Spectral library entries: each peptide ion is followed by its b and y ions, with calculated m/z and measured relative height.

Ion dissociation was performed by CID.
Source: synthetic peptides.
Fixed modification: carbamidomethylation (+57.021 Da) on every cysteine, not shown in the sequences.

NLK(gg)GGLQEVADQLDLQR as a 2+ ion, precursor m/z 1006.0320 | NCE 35
303.178 60 y2
416.262 380 y3
470.272 490 b3
479.751 10 y8^2
527.294 60 b4
531.289 330 y4
562.807 10 b10^2
584.315 60 b5
593.807 20 y10^2
644.373 250 y5
697.399 160 b6
714.378 10 y12^2
742.889 10 y13^2
771.400 50 y14^2
772.431 739 y6
798.405 20 b14^2
825.458 150 b7
854.947 10 b15^2
887.458 559 y7
892.469 599 y15^2
918.976 40 b16^2
949.010 659 y16^2
954.500 280 b8
958.495 999 y8
1053.569 370 b9
1057.564 440 y9
1124.606 240 b10
1186.606 380 y10
1239.633 320 b11
1314.665 290 y11
1367.691 110 b12
1427.749 100 y12
1480.775 160 b13
1484.770 180 y13
1541.792 929 y14
1595.802 160 b14
1708.886 70 b15
1783.930 20 y15
1836.945 90 b16

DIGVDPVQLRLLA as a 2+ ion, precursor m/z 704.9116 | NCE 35
229.118 20 b2
286.140 50 b3
357.237 50 y6^2
385.208 70 b4
455.298 30 y8^2
472.324 90 y4
500.235 100 b5
512.811 20 y9^2
547.304 40 b10^2
562.345 30 y10^2
585.408 60 y5
590.856 130 y11^2
597.288 30 b6
603.846 290 b11^2
647.398 90 y12^2
660.388 999 b12^2
696.356 110 b7
713.467 40 y6
812.535 10 y7
824.415 50 b8
909.588 270 y8
937.499 60 b9
1024.615 270 y9
1093.600 40 b10
1180.705 40 y11
1206.684 60 b11

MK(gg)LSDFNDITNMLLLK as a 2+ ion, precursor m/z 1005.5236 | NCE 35
373.281 180 y3
374.186 350 b2
473.294 10 y8^2
486.365 150 y4
487.270 629 b3
530.807 20 y9^2
533.237 10 b8^2
574.302 160 b4
589.779 20 b9^2
617.405 110 y5
640.303 20 b10^2
689.329 320 b5
697.324 30 b11^2
718.876 10 y12^2
731.448 210 y6
762.845 50 b12^2
818.934 100 y14^2
819.387 210 b13^2
832.496 529 y7
836.397 300 b6
875.929 100 b14^2
932.471 120 b15^2
940.003 320 y15^2
945.580 400 y8
950.440 190 b7
1060.607 310 y9
1065.467 210 b8
1174.650 500 y10
1178.551 320 b9
1279.599 100 b10
1321.718 589 y11
1393.642 60 b11
1436.745 400 y12
1523.777 899 y13
1524.682 849 b12
1636.861 999 y14
1637.766 969 b13
1750.850 160 b14
1863.934 60 b15

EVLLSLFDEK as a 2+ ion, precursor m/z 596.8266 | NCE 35
229.118 50 b2
276.155 40 y2
342.202 70 b3
391.182 120 y3
426.229 20 y7^2
455.286 70 b4
482.771 130 y8^2
538.251 310 y4
542.318 30 b5
651.335 230 y5
655.403 30 b6
738.367 999 y6
802.471 30 b7
851.451 240 y7
917.498 20 b8
964.535 200 y8

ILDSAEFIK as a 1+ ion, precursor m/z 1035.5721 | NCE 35
342.202 60 b3
407.265 330 y3
429.234 30 b4
500.271 50 b5
536.308 180 y4
607.345 110 y5
629.314 200 b6
694.377 999 y6
776.383 729 b7
809.404 310 y7
889.467 220 b8
922.488 60 y8

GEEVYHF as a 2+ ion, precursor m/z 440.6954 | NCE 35
166.086 70 y1
187.071 470 b2
303.145 80 y2
316.114 210 b3
347.663 110 y5^2
358.156 20 b6^2
412.185 40 y6^2
415.182 250 b4
466.208 480 y3
565.277 380 y4
578.246 40 b5
694.320 999 y5
715.305 110 b6

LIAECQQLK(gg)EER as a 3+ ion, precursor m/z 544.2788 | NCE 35
227.175 90 b2
298.213 10 b3
304.162 10 y2
338.175 10 y4^2
394.717 10 y5^2
433.204 20 y3
602.791 50 y8^2
667.312 70 y9^2
675.342 20 y4
702.830 999 y10^2
759.372 50 y11^2
843.403 10 b7